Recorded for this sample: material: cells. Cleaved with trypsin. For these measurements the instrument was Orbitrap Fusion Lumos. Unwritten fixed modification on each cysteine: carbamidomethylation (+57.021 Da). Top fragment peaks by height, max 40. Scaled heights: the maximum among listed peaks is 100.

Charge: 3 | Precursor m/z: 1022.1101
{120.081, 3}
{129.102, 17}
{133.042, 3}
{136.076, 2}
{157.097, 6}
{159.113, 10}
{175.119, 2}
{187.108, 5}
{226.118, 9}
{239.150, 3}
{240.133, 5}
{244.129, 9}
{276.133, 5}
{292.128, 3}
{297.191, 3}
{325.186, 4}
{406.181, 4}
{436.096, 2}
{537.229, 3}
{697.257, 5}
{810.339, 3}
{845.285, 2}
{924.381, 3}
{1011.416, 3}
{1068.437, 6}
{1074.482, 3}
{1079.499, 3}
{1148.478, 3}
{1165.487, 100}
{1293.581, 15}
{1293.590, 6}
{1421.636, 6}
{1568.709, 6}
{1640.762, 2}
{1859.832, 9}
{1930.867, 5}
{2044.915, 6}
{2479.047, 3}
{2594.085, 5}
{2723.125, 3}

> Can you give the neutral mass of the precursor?
3063.308 Da, where the mass equals 3 times (m/z − 1.00728).

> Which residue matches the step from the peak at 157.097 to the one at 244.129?
The gap is 87.032, which matches serine (S), residue mass 87.032.

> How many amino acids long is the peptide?
27 residues long.

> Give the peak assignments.
120.081 = imm F, 129.102 = a(2)+, 133.042 = imm C(cam), 136.076 = imm Y, 157.097 = b(2)+, 159.113 = int. VS-CO, 175.119 = y(1)+, 187.108 = int. VS, 226.118 = b(3)-H2O+, 244.129 = b(3)+, 276.133 = int. FQ, 292.128 = int. AGY, 325.186 = b(4)-H2O+, 406.181 = y(3)+, 436.096 = int. DCC, 537.229 = y(4)+, 697.257 = y(5)+, 810.339 = y(6)+, 924.381 = y(7)+, 1011.416 = y(8)+, 1068.437 = y(9)+, 1079.499 = y(19)++, 1165.487 = y(10)+, 1293.590 = y(11)+, 1421.636 = y(12)+, 1568.709 = y(13)+, 1859.832 = y(16)+, 1930.867 = y(17)+, 2044.915 = y(18)+

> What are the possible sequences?
GVSVEDCCLNAGYAFQKPGSNLCMACR
Confidence in the match: 0.99

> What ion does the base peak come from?
m/z 1165.487 corresponds to y(10)+, i.e. the last 10 residues (PGSNLCMACR), charge 1+.

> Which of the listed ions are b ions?
b2 and b3.

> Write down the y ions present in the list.
y1, y3, y4, y5, y6, y7, y8, y9, y10, y11, y12, y13, y16, y17, y18 and y19.